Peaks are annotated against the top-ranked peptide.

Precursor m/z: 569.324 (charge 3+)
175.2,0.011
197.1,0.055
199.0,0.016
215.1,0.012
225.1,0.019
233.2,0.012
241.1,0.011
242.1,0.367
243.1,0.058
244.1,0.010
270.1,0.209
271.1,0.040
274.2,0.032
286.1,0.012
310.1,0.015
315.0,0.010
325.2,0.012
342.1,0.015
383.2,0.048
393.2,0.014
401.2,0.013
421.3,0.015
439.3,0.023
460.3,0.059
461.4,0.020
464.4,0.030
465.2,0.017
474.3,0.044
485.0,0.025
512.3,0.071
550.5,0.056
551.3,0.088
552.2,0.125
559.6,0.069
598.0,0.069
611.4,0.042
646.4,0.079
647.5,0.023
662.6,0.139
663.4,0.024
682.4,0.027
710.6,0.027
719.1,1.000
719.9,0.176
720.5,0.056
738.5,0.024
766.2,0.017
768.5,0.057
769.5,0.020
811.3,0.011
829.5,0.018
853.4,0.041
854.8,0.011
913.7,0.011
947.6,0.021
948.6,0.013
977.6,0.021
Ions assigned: y2 +VR (274.2), y4 +SV (460.3), y6 +GE (646.4), y11++ (598.0), y12++ +E (662.6), y13++ +L (719.1), y14++ +V (768.5), b2 +[Carbamidomethyl]-LV (270.1), b3 +L (383.2), b4 +E (512.3), b5 +V (611.4), b6 +A (682.4), b8 +QH (947.6), b8++ (474.3), b10++ +LG (559.6), b10-NH3++ (551.3), a2 (242.1), y4 iso1 (461.4), y6 iso1 (647.5), b8 iso1 (948.6)
Peptide: [Carbamidomethyl]-LVLEVAQHLGESVVR - 85%
PTMs: carbamidomethylation on the N-terminus
Calculated monoisotopic mass: 1704.9523 Da
Backbone bonds with an ion: 11 of 14
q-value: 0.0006
Neutral mass: 1704.950 Da

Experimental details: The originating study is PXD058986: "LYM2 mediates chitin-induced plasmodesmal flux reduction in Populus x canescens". Species sampled: Populus tremula x Populus alba. The digesting enzyme was trypsin. Analysis was carried out on LTQ Orbitrap Velos. The fragment scans are low resolution (about ±0.5 m/z).